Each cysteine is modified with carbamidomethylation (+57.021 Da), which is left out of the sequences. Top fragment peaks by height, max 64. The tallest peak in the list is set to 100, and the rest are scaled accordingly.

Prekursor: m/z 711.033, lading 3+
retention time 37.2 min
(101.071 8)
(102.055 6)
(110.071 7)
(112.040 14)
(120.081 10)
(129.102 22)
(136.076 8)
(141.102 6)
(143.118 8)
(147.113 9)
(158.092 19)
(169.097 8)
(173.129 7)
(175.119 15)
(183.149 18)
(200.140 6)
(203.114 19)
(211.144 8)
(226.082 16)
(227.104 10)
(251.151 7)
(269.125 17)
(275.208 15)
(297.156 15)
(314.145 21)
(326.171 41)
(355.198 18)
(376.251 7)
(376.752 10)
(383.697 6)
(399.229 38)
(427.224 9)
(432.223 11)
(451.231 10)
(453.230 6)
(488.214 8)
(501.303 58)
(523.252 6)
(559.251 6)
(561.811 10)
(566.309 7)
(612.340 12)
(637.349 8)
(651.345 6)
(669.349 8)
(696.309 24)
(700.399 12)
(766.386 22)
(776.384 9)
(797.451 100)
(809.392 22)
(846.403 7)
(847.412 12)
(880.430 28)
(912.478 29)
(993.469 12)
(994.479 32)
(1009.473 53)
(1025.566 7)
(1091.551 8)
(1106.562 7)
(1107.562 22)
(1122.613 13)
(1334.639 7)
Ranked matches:
  [Acetyl]-SNPFAHLAEPLDPAQPEKK: near certain, 99%
Mods: acetylation on the N-terminus
Chemical formula: C96H147N25O30
Intensity explained: 68%
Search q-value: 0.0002
From protein: Cytoplasmic aconitate hydratase (ACO1, A0A9L0STE1)
Observed mass: 2130.077 Da
Assigned peaks:
y7 797.451
y4 501.303
b9 1009.473
int PLD 326.171
y7²⁺ 399.229
y8 912.478
b8 880.430
b6 696.309
b7 809.392
y1-H2O 129.102
int PL-CO 183.149
int PEK 355.198
b2-H2O 226.082
int PAQ 297.156
y2 275.208
y10 1122.613
y6 700.399
y5-NH3 612.340
int EP 227.104
y10²⁺ 561.811
imm(F) 120.081
int HLAE 451.231
y1 147.113
imm(Q) 101.071
int PL 211.144
int PFAHLA 637.349
b4 488.214
int PA 169.097
imm(H) 110.071
y9 1025.566
int PFAHL 566.309
b12 1334.639
int HL 251.151
int PAQPE 523.252
a1 102.055
int PAQPEK 651.345
b5 559.251
int PA-CO 141.102

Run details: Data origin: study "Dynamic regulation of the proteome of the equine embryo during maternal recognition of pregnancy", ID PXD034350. Biological source: Equus caballus. The enzyme used for digestion was trypsin. The instrument was Q Exactive HF, and the fragmentation method was HCD.